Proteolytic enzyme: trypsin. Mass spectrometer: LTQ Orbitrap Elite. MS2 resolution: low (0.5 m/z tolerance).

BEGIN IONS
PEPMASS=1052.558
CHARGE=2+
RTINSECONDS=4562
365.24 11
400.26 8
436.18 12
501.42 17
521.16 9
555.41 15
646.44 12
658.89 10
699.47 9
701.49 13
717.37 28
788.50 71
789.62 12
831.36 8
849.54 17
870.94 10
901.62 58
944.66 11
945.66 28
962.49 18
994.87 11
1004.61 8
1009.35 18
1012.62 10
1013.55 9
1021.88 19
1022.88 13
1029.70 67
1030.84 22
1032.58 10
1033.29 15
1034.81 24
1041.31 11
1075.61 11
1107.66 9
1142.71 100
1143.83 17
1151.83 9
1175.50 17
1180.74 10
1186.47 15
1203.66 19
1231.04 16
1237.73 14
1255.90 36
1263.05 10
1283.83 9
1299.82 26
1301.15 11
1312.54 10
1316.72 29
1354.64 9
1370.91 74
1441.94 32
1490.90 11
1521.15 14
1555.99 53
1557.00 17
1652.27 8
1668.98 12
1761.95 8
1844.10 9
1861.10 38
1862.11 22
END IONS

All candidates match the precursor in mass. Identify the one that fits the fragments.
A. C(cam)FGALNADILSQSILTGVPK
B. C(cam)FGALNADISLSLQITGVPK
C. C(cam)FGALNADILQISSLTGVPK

(C)

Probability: 99%
Fragment matches: b3+ = 365.24 | y4+ = 400.26 | b4+ = 436.18 | y5+ = 501.42 | b6-NH3+ = 646.44 | y7+ = 701.49 | b7-NH3+ = 717.37 | y8+ = 788.50 | y8+ isotope = 789.62 | b8-H2O+ = 831.36 | b8+ = 849.54 | y9+ = 901.62 | b9-H2O+ = 944.66 | b9-NH3+ = 945.66 | b9+ = 962.49 | y10+ = 1029.70 | y10+ isotope = 1030.84 | b10+ = 1075.61 | y11+ = 1142.71 | y11+ isotope = 1143.83 | b11+ = 1203.66 | y12+ = 1255.90 | b12-NH3+ = 1299.82 | b12+ = 1316.72 | y13+ = 1370.91 | y14+ = 1441.94 | b14+ = 1490.90 | y15+ = 1555.99 | y15+ isotope = 1557.00 | y16+ = 1668.98 | b17+ = 1761.95 | b18-NH3+ = 1844.10 | b18+ = 1861.10 | b18+ isotope = 1862.11